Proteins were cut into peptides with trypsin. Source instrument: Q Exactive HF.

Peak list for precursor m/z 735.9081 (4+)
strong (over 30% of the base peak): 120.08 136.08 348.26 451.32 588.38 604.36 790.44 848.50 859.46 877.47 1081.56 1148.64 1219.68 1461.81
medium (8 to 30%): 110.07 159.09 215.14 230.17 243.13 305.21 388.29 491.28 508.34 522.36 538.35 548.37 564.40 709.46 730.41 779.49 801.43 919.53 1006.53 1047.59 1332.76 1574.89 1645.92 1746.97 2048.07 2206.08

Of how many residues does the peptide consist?
The peptide is 22 residues long.

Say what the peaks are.
y1 = 451.32; y2 = 588.38; y4 = 848.50; y5 = 919.53; y7 = 1047.59; y8 = 1148.64; y9 = 1219.68; y10 = 1332.76; y11 = 1461.81; y12 = 1574.89; y13 = 1645.92; y14 = 1746.97; b2 = 491.28; b3 = 604.36; b4 = 790.44; b5 = 877.47; b7 = 1081.56; b5-H2O = 859.46; b6-H2O = 1006.53; a1 = 348.26; internal IT = 215.14; internal IE = 243.13; immonium H = 110.07; immonium F = 120.08; immonium Y = 136.08; immonium W = 159.09; whole tag = 305.21

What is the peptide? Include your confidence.
[TMTpro]-ADIWSFGITAIELATGAAPYHK[TMTpro]
P(correct): 0.99
Other contenders: none

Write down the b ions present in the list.
b2, b3, b4, b5 and b7.

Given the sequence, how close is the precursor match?
The deviation from the calculated m/z of 735.9083 is -0.3 ppm.

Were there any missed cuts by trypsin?
Missed sites: 0.

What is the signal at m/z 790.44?
The signal at m/z 790.44 corresponds to b4, namely the first 4 residues (ADIW), charge 1+.